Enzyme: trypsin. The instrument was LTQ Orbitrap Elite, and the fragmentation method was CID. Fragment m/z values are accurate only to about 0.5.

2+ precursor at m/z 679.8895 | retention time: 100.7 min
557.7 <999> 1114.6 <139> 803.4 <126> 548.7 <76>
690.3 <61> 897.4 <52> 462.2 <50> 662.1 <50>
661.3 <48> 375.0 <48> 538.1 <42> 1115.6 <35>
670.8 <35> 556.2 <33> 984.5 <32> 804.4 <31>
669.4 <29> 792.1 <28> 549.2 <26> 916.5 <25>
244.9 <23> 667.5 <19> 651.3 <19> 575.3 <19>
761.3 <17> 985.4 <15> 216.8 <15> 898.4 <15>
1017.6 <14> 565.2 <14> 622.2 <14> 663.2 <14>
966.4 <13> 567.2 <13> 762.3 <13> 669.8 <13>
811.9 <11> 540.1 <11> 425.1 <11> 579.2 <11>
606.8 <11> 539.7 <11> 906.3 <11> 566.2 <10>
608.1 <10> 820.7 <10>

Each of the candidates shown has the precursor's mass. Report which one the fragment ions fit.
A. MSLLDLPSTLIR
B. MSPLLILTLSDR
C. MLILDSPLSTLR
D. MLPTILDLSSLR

MLPTILDLSSLR, listed as D.

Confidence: 99%
Ion assignments: 375.0 = y3+ | 462.2 = y4+ | 575.3 = y5+ | 690.3 = y6+ | 803.4 = y7+ | 916.5 = y8+ | 1114.6 = y10+ | 557.7 = y10++ | 244.9 = b2+ | 556.2 = b5+ | 669.4 = b6+ | 897.4 = b8+ | 984.5 = b9+ | 538.1 = b5-H2O+ | 670.8 = prec-H2O++ | 804.4 = y7+ 13C | 985.4 = b9+ 13C | 1115.6 = y10+ 13C